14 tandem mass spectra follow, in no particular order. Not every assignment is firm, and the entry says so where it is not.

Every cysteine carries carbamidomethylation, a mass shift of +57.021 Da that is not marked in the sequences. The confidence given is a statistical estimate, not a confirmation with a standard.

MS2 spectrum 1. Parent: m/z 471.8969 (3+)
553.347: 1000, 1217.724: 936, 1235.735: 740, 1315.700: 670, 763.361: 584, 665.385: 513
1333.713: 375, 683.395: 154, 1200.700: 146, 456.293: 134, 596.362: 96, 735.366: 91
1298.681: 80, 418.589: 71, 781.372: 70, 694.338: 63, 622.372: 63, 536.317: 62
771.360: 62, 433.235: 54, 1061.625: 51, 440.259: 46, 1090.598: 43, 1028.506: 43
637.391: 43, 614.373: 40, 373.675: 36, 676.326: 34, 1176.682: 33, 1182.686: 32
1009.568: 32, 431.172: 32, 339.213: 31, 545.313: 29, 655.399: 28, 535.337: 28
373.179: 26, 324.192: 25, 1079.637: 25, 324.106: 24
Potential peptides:
1. RS[Phospho]LTRS[Phospho]PPAIR 95%
Theoretical neutral mass: 1412.6691 Da | Backbone bonds with an ion: 4 of 10 | Residues whose order the peaks leave open: R1-S2, L3-R5, P8-R11
Explained peaks:
- b2, 324.106
- b3-H3PO4, 339.213
- b6^2, 431.172
- b4-H3PO4, 440.259
- y4, 456.293
- y5-NH3, 536.317
- y5, 553.347
- b5-H3PO4, 596.362
- y6-H3PO4, 622.372
- b5-H2O, 676.326
- b5, 694.338
- b6-H3PO4, 763.361
- b9-H3PO4, 1028.506

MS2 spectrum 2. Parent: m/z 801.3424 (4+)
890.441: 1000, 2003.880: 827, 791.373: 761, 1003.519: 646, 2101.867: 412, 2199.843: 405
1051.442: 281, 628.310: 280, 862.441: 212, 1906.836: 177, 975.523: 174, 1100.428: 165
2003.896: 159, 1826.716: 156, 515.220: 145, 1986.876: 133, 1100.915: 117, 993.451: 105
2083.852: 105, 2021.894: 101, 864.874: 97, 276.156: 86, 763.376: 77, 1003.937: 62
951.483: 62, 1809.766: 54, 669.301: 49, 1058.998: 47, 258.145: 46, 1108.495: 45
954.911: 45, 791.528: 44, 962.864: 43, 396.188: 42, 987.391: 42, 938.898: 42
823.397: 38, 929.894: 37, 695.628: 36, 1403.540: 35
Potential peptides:
1. RENDLYVLPPLQEEEKHS[Phospho]S[Phospho]EEEDEK 90%
Theoretical neutral mass: 3201.3428 Da | Backbone bonds with an ion: 6 of 24 | Residues whose order the peaks leave open: R1-D4, P9-D23, E24-K25
Explained peaks:
- y2-H2O, 258.145
- y2, 276.156
- b6^2, 396.188
- b4, 515.220
- b5, 628.310
- a6, 763.376
- b6, 791.373
- a7, 862.441
- b7, 890.441
- a8, 975.523
- b8, 1003.519
- y17-H3PO4^2, 1051.442
- y17^2, 1100.428
- y17-H3PO4, 2101.867
- y17, 2199.843

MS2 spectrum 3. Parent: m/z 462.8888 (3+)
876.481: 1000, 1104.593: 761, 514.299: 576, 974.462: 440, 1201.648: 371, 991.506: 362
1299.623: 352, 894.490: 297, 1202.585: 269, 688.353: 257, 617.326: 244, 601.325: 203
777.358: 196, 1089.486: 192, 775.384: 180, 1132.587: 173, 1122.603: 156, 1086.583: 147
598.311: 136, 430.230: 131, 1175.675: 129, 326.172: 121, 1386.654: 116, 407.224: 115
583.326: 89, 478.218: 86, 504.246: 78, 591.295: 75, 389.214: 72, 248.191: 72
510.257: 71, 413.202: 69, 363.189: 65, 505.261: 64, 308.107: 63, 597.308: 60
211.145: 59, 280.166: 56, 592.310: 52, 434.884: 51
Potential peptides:
1. SPLDHRS[Phospho]PLER 65%
2. S[Phospho]PLDHRSPLER 30%
Positional isomers that this scan does not fully resolve.
Explained peaks under the best match:
- internal-PL, 211.145
- b3-H2O, 280.166
- internal-PLD, 326.172
- b4, 413.202
- p-H3PO4^3, 430.230
- y4, 514.299
- y5-H3PO4, 583.326
- y10-H3PO4^2, 601.325
- b6-H2O, 688.353
- b7-H3PO4, 775.384
- y7-H3PO4, 876.481
- y7, 974.462
- y8-H3PO4, 991.506
- y8, 1089.486
- y9-H3PO4, 1104.593
- y10-H3PO4, 1201.648
- y10, 1299.623
- p, 1386.654

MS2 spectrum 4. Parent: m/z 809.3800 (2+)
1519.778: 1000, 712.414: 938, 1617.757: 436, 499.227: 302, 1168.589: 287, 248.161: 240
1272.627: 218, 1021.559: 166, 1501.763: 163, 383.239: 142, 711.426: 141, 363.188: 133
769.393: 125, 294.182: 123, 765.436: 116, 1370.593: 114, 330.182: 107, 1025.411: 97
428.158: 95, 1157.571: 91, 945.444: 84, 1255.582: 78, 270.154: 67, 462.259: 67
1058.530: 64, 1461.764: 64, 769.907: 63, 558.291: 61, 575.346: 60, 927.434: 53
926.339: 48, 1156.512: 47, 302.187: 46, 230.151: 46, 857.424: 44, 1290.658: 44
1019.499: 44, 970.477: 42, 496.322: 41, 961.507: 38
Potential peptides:
1. RESGS[Phospho]PYSVLVDTK 80%
2. RES[Phospho]GSPYSVLVDTK 10%
Positional isomers that this scan does not fully resolve.
Explained peaks under the best match:
- y2-H2O, 230.151
- y2, 248.161
- y3, 363.188
- y4, 462.259
- b5-H3PO4, 499.227
- y5, 575.346
- b8-H2O, 926.339
- b9-H3PO4, 945.444
- y9, 1021.559
- b9-H2O, 1025.411
- b10-H3PO4, 1058.530
- b10, 1156.512
- b11, 1255.582
- b12-H3PO4, 1272.627
- b12, 1370.593
- p, 1617.757

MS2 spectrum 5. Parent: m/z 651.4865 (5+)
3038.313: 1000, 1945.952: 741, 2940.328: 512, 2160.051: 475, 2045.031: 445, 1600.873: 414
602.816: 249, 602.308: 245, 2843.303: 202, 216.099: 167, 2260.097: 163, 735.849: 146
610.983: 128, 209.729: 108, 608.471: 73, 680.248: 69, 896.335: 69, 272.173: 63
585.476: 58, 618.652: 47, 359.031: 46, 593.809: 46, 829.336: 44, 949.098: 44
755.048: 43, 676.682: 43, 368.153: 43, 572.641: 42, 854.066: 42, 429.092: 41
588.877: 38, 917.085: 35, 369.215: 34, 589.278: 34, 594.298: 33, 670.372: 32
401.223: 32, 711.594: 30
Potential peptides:
1. SQPPGEDS[Phospho]DTDVDDDSRPPGRPAEVHLER 65%
2. SQPPGEDSDT[Phospho]DVDDDSRPPGRPAEVHLER 25%
Positional isomers that this scan does not fully resolve.
Explained peaks under the best match:
- b2, 216.099
- y15^3, 572.641
- y27^5, 608.471
- y16^3, 610.983
- y12-H2O^2, 670.372
- y14, 1600.873
- y17, 1945.952
- y18, 2045.031
- y19, 2160.051
- y26-H3PO4, 2843.303
- y27-H3PO4, 2940.328
- y27, 3038.313

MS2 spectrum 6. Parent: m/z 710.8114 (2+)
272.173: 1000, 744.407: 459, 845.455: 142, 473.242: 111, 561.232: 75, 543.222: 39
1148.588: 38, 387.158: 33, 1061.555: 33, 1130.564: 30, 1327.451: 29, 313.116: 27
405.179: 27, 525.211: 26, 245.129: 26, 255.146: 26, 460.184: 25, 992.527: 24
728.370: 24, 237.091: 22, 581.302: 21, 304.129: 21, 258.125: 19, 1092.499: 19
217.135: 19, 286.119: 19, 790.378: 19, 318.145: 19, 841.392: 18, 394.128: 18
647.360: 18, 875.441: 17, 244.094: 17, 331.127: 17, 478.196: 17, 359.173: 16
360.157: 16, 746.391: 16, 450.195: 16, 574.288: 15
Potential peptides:
1. SSSS[Phospho]FTPFIDPR 45%
2. SSS[Phospho]SFTPFIDPR 25%
3. S[Phospho]SSSFTPFIDPR 15%
4. SS[Phospho]SSFTPFIDPR 10%
Positional isomers that this scan does not fully resolve.
Explained peaks under the best match:
- internal-PF-CO, 217.135
- b3-H2O, 244.094
- internal-PF, 245.129
- y2-NH3, 255.146
- y2, 272.173
- b4-H3PO4, 331.127
- internal-PFID, 473.242
- b5-H3PO4, 478.196
- y5, 647.360
- y6, 744.407
- y7, 845.455
- y8, 992.527
- y9-H3PO4, 1061.555
- y10-H3PO4, 1148.588

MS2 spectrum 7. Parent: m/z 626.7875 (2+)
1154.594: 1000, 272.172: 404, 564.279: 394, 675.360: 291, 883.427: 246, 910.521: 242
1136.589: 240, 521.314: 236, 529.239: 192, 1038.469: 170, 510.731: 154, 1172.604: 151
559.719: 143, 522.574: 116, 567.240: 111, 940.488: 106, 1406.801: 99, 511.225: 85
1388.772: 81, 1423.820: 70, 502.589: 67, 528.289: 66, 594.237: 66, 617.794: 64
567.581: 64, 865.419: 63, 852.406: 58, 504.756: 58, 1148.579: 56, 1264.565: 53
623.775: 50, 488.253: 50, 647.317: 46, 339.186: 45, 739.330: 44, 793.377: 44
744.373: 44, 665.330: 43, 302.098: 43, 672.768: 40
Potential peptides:
1. EDGVLGSRS[Phospho]PR 98%
Theoretical neutral mass: 1251.5609 Da | Backbone bonds with an ion: 5 of 10 | Residues whose order the peaks leave open: E1-D2, G6-S9, P10-R11
Explained peaks:
- y2, 272.172
- b3, 302.098
- y9^2, 504.756
- p-H2O^2, 617.794
- y6, 739.330
- y7, 852.406
- b9-H3PO4, 883.427
- y9-H3PO4, 910.521

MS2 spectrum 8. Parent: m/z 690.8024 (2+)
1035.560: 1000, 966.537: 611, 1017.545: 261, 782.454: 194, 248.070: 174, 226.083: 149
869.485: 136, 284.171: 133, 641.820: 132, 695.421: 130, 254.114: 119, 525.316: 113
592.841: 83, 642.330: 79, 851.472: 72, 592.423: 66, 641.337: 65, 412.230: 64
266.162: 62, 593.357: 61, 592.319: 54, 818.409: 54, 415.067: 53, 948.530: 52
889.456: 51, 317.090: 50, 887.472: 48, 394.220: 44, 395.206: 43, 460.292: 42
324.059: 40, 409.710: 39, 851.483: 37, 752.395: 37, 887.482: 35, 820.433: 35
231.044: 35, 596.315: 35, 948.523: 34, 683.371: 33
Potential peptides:
1. SCS[Phospho]PSSGIIQHK 99%
Theoretical neutral mass: 1379.5905 Da | Backbone bonds with an ion: 8 of 11 | Residues whose order the peaks leave open: S1-C2, G7-I8, H11-K12
Explained peaks:
- b2, 248.070
- y2-H2O, 266.162
- y2, 284.171
- b3-H3PO4, 317.090
- y3-H2O, 394.220
- y3-NH3, 395.206
- y3, 412.230
- b3, 415.067
- y4, 525.316
- p-H3PO4^2, 641.820
- y6, 695.421
- y7, 782.454
- y8-H2O, 851.472
- y8, 869.485
- y9-H2O, 948.523
- y9, 966.537
- y10-H3PO4, 1035.560

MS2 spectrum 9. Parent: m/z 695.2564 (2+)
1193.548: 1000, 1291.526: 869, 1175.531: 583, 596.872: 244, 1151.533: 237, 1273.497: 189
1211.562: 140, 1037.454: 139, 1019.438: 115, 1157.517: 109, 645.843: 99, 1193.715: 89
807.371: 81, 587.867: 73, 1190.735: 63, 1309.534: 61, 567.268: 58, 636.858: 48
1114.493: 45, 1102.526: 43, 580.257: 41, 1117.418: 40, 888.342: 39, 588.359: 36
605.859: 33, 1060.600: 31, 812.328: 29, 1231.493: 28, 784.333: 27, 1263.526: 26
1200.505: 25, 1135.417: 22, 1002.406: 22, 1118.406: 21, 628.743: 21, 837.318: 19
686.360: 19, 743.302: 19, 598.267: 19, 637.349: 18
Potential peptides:
1. RS[Phospho]RS[Phospho]HSDNDR 70%
2. RS[Phospho]RSHS[Phospho]DNDR 20%
Positional isomers that this scan does not fully resolve.
Explained peaks under the best match:
- y6, 743.302
- y7-H3PO4, 812.328
- b7-H3PO4, 888.342
- b8-H3PO4, 1002.406
- b9-H3PO4, 1117.418
- y9-H3PO4, 1135.417

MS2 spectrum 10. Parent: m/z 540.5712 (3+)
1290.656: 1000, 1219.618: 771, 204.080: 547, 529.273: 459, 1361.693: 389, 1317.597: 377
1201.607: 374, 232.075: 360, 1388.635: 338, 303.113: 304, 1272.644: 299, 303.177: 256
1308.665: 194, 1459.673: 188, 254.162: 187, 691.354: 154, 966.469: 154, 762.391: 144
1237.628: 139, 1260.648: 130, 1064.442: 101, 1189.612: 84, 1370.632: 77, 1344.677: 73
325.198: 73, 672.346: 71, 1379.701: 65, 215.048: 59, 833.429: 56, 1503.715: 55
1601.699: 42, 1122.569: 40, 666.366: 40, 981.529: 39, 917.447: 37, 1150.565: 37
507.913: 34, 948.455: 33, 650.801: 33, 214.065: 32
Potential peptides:
1. CAAPRPPSSS[Phospho]PEQR 80%
2. CAAPRPPSS[Phospho]SPEQR 15%
Positional isomers that this scan does not fully resolve.
Explained peaks under the best match:
- a2, 204.080
- b2-H2O, 214.065
- b2, 232.075
- internal-PR, 254.162
- b3, 303.113
- y2, 303.177
- internal-APR, 325.198
- p-H3PO4^3, 507.913
- y4, 529.273
- y9-H3PO4, 966.469
- y9, 1064.442
- y10-H3PO4, 1122.569
- y11-H3PO4, 1219.618
- y12-H3PO4, 1290.656
- y11, 1317.597
- y13-H3PO4, 1361.693
- y12-H2O, 1370.632
- y12, 1388.635
- y13, 1459.673

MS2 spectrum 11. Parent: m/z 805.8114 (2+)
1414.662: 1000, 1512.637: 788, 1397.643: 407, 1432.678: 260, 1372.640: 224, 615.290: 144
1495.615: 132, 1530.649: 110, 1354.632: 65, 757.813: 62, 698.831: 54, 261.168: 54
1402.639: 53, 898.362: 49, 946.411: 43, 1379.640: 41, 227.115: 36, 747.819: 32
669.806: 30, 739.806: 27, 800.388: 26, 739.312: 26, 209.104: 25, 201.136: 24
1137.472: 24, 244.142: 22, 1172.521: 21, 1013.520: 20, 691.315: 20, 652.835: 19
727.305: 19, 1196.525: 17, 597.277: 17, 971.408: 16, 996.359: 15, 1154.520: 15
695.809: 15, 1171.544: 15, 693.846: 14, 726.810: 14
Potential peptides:
1. SRS[Phospho]RS[Phospho]FDYNYR 80%
2. S[Phospho]RSRS[Phospho]FDYNYR 5%
Positional isomers that this scan does not fully resolve.
Explained peaks under the best match:
- b2-NH3, 227.115
- b2, 244.142
- y4-H2O, 597.277
- y4, 615.290
- b7-H3PO4, 898.362
- y7-H3PO4, 946.411

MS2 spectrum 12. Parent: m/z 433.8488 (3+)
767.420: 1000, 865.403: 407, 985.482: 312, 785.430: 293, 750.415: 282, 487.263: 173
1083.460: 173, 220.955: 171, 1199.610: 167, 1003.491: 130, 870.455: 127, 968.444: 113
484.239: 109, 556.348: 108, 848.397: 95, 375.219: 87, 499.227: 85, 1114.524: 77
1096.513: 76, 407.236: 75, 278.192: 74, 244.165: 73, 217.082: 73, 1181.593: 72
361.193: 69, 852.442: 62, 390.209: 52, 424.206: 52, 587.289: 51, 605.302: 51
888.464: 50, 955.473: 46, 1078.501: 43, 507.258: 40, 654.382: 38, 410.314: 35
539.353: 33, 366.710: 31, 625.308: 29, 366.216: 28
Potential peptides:
1. SEDARSS[Phospho]PSQR 80%
2. SEDARS[Phospho]SPSQR 15%
Positional isomers that this scan does not fully resolve.
Explained peaks under the best match:
- b2, 217.082
- y3, 390.209
- y4, 487.263
- y8-H3PO4, 870.455
- y9-H3PO4, 985.482
- y9, 1083.460
- y10-H3PO4, 1114.524

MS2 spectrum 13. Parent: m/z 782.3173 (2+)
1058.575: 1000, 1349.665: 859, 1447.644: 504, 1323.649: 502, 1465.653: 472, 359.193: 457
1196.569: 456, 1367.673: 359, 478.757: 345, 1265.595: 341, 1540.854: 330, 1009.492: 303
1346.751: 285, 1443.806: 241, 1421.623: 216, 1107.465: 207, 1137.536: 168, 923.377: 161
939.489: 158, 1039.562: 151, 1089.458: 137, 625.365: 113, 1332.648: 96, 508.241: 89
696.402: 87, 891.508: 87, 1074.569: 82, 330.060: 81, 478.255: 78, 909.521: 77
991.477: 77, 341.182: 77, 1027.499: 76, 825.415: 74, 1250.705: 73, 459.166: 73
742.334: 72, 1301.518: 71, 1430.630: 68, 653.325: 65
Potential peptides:
1. S[Phospho]GMNSPLRTT[Phospho]PDK 45%
2. SGMNS[Phospho]PLRTT[Phospho]PDK 40%
3. anything else 15%
Positional isomers that this scan does not fully resolve.
Explained peaks under the best match:
- y3-H2O, 341.182
- y3, 359.193
- b5-H3PO4, 459.166
- b8-H3PO4, 825.415
- y8-H3PO4, 909.521
- b8, 923.377
- b10-H3PO4, 1107.465

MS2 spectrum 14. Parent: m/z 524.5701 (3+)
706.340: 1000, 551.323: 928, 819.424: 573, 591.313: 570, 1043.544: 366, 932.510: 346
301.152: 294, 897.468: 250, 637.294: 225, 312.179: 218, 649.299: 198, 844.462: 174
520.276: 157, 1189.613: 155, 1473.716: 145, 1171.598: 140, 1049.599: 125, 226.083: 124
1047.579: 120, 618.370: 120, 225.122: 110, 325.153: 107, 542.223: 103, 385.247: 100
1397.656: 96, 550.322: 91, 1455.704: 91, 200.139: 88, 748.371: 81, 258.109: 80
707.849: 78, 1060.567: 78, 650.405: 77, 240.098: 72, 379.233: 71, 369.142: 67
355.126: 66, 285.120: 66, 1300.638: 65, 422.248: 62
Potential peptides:
1. SS[Phospho]QEQLLDAAHHR 55%
2. S[Phospho]SQEQLLDAAHHR 45%
Positional isomers that this scan does not fully resolve.
Explained peaks under the best match:
- y3^2, 225.122
- internal-QE-H2O, 240.098
- internal-QE, 258.109
- b3-H3PO4, 285.120
- y2, 312.179
- y4, 520.276
- b5-H3PO4, 542.223
- y5, 591.313
- y6, 706.340
- y7, 819.424
- y8, 932.510
- y9-NH3, 1043.544
- y9, 1060.567
- y10-H2O, 1171.598
- y10, 1189.613
- y11-NH3, 1300.638

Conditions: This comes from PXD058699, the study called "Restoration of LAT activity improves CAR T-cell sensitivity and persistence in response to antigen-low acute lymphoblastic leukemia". The sample is from Homo sapiens. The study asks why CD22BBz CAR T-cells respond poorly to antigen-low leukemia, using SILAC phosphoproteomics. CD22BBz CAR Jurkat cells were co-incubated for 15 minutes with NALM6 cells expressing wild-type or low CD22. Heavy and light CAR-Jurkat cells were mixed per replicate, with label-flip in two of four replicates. SDS/TCEP lysis, SP3 digestion with Lys-C/trypsin, TiO2 then Fe-NTA phosphopeptide enrichment, high-pH C18 fractionation into 12 concatenated fractions; SILAC (light/medium/heavy) analysed on Q Exactive HF-X. The enzyme used for digestion was trypsin. Mass spectrometer: Q Exactive HF-X. The peak lists were processed by MaxQuant, which moves fragments of known charge to their 1+ m/z.